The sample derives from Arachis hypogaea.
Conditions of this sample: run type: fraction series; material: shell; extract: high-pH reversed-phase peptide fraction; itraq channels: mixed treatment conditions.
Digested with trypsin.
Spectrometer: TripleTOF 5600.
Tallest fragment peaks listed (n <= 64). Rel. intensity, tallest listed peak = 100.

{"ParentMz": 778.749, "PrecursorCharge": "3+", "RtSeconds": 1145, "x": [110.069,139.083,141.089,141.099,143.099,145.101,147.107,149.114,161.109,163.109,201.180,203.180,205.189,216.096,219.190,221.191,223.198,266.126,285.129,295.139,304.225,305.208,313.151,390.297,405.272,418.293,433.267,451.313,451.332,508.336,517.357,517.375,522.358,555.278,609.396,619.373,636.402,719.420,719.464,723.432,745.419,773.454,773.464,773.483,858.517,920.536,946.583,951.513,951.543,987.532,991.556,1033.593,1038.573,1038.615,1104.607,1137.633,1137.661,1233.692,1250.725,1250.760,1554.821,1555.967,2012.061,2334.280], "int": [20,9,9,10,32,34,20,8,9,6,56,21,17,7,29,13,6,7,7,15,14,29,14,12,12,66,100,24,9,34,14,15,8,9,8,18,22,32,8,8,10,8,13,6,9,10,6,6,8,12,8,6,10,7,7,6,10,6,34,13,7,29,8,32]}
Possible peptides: {"[iTRAQ8plex]-QPSQLELDQAFHQGK[iTRAQ8plex]": 0.99}
Modifications: an iTRAQ 8-plex tag on the N-terminus and an iTRAQ 8-plex tag on K15
Explained intensity: 33%
Cleavages seen: 9 of 14
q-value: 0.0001
Precursor neutral mass: 2333.225 Da
Residues the ladder does not order: P2-Q4, L5-E6, L7-Q9
Peak assignments:
110.069,Imm-H
295.139,int. PSQ-H2O
305.208,whole tag
313.151,int. PSQ
405.272,a1
433.267,b1
451.313,y1
508.336,y2
555.278,int. PSQLE
619.373,y3-NH3
636.402,y3
745.419,b4
773.454,y4
920.536,y5
951.513,y14²⁺
987.532,b6
991.556,y6
Apparently also in the isolation window: [iTRAQ8plex]-LVSDLNSAK[iTRAQ8plex] (2+), giving b4 719.420, y7 1038.573, b8 1104.607, y8 1137.633